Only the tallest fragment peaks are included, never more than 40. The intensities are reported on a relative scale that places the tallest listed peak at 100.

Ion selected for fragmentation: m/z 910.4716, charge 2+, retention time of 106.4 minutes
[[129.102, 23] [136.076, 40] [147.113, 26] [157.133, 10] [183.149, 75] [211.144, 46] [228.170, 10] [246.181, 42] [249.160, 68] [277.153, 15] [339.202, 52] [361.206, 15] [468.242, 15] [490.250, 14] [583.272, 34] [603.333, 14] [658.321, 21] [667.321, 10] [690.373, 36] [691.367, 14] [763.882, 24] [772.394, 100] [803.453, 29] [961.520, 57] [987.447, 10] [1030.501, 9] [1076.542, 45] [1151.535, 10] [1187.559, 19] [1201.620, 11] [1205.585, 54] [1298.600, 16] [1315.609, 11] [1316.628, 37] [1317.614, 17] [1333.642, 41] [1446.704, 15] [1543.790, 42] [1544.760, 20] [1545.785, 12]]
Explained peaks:
147.113,y1 +K
246.181,y2 +V
361.206,y3 +D
490.250,y4 +E
603.333,y5 +L
690.373,y6 +S
803.453,y7 +L
961.520,y9 +GT
1076.542,y10 +D
1205.585,y11 +E
1333.642,y12 +Q
667.321,y12++
1543.790,y14 +PL
772.394,y14++
277.153,b2 +YI
129.102,y1-H2O
228.170,y2-H2O
1187.559,y11-H2O
1316.628,y12-NH3
658.321,y12-H2O++
763.882,y14-NH3++
249.160,a2
183.149,int IP-CO
211.144,int IP
339.202,int PLQ
468.242,int PLQE
583.272,int PLQED
136.076,imm Y
Plausible peptides:
1) YIPLQEDGTLSLEDVK - 99%
Theoretical neutral mass: 1818.9251 Da
Precursor error: +1.9 ppm
Share of listed intensity explained: 87%
Bond coverage: 12 of 15
Protein match: Cysteine desulfurase (BATR1942_14260, A0ABM5M154)
Protein positions: 141-156
Species: Bacillus atrophaeus
Observed mass: 1818.929 Da
Residues the ladder does not order: Y1-I2, P3-L4, G8-T9

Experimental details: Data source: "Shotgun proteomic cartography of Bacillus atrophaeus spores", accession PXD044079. Organism(s): Bacillus atrophaeus ATCC 9372. Conditions of this sample: strain: ATCC 9372; material: spores; extract: SDS-PAGE single band, trypsin digest. Digested with trypsin. Instrument: Q Exactive HF.